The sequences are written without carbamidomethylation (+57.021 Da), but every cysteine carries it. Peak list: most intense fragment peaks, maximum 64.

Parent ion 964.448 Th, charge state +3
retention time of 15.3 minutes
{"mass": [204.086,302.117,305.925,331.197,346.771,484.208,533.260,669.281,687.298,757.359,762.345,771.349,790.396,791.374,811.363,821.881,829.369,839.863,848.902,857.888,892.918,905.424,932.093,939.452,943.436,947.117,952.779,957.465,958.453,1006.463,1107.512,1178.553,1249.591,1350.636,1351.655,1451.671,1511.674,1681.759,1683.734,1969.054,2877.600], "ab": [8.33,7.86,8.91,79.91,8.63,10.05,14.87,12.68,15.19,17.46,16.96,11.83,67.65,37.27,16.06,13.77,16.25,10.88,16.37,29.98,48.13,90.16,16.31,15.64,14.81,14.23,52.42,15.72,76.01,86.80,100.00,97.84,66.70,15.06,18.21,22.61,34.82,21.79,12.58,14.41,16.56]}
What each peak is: 331.197: y3, 533.260: y5, 790.396: y8, 905.424: y9, 1006.463: y10, 1107.512: y11, 1178.553: y12, 1249.591: y13, 1350.636: y14, 1451.671: y15, 829.369: b7, 957.465: b8, 771.349: b14++, 821.881: b15++, 892.918: b17++, 943.436: b18++, 811.363: b7-H2O, 939.452: b8-H2O, 762.345: b14-H2O++, 958.453: p-H2O+++
Candidate: EEGKQQEKPEGAETTAATTN(+0.98)GSLSDPSK (probable)
Mods: deamidation on N20; Backbone bonds with an ion: 12 of 27; Protein: LIM and cysteine-rich domains protein 1 (LMCD1, Q9NZU5); Residues: 210-237; Species: Homo sapiens; Measured neutral mass: 2890.322 Da; Order taken from the database: E1-E7, P9-E13, G21-L23, S24-D25, P26-K28

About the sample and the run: Sampled organism(s): Homo sapiens. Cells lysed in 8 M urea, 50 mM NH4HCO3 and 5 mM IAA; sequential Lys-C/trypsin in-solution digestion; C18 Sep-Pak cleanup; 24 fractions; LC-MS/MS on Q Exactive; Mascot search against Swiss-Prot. Fragmentation: HCD.